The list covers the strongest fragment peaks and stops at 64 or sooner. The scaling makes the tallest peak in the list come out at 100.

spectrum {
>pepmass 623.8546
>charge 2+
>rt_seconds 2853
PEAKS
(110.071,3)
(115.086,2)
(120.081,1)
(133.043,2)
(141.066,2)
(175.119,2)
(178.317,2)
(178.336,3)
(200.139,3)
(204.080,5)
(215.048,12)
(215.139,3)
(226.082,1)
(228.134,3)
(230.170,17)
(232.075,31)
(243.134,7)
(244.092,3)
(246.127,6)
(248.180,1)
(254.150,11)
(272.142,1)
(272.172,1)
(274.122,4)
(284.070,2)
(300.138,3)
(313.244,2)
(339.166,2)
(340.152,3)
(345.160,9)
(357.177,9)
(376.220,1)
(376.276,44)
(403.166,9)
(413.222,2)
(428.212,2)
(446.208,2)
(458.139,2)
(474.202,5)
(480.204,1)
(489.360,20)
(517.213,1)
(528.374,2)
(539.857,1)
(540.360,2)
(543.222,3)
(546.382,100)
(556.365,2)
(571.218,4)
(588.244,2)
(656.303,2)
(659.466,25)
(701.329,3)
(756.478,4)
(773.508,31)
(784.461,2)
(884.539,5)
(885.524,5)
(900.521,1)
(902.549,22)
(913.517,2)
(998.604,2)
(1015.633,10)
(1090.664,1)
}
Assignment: AC[Carbamidomethyl]LENLGLK[TMT6plex]
Match confidence: very high, 99%
Also possible: n/a
Modified residues: carbamidomethylation on C2 and a TMT 6/10/11-plex tag on K9 | Formula: C51[13C]4H96N13[15N]O16S | Calculated mass: 1245.6954 Da | Mass error: -0.6 ppm | Intensity explained: 84% | Bonds covered: 7 of 8 | From protein: Serpin B5 (SERPINB5, P36952) | Order not shown by the fragments: A1-C2
Assignments: y1 376.276; y2 489.360; y3 546.382; y4 659.466; y5 773.508; y6 902.549; y7 1015.633; b2 232.075; b3 345.160; b4 474.202; b5 588.244; b6 701.329; y3-H2O 528.374; y5-NH3 756.478; y6-H2O 884.539; y6-NH3 885.524; y7-NH3 998.604; b5-NH3 571.218; a2 204.080; a4 446.208; NL-CO internal 200.139; LE-CO internal 215.139; EN-H2O internal 226.082; NL internal 228.134; LE internal 243.134; EN internal 244.092; C[Carbamidomethyl]L-CO internal 246.127; C[Carbamidomethyl]L internal 274.122; LEN-H2O internal 339.166; LEN internal 357.177; C[Carbamidomethyl]LE internal 403.166; imm(C(cam)) 133.043; whole tag 230.170

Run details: Origin (species): Homo sapiens. Experimental condition: material: cultured cells. Digestion enzyme: trypsin. Run on Orbitrap Fusion Lumos, fragmented with HCD.